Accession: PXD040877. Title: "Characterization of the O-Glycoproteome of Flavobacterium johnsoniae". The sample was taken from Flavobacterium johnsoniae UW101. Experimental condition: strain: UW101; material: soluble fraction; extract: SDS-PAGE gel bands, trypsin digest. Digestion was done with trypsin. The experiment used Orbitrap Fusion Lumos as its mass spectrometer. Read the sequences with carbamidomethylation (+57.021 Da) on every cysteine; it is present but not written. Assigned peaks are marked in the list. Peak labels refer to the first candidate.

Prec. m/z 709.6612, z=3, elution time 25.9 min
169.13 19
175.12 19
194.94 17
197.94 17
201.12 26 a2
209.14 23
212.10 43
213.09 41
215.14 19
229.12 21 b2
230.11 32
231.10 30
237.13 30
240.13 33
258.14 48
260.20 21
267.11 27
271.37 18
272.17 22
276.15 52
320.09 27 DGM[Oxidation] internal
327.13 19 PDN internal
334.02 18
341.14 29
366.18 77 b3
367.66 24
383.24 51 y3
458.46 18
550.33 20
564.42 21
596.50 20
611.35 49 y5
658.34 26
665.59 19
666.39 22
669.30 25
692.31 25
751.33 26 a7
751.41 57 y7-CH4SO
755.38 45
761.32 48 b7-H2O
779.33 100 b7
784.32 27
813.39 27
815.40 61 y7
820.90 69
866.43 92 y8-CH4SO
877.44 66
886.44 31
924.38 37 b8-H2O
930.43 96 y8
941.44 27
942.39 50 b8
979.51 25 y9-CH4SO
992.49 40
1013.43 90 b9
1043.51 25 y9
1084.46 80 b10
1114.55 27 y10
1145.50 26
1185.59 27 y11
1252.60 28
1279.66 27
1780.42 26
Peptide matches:
1. VEHPDNSYAALDGM[Oxidation]VEHVK, probability 99%
Modified residues: oxidation on M14 | Calculated mass: 2125.9739 Da | Mass error: -5.7 ppm | Species: Flavobacterium johnsoniae | Precursor neutral mass: 2125.962 Da | Residues whose order the peaks leave open: V1-E2, P4-S7, G13-M14, V15-E16, H17-K19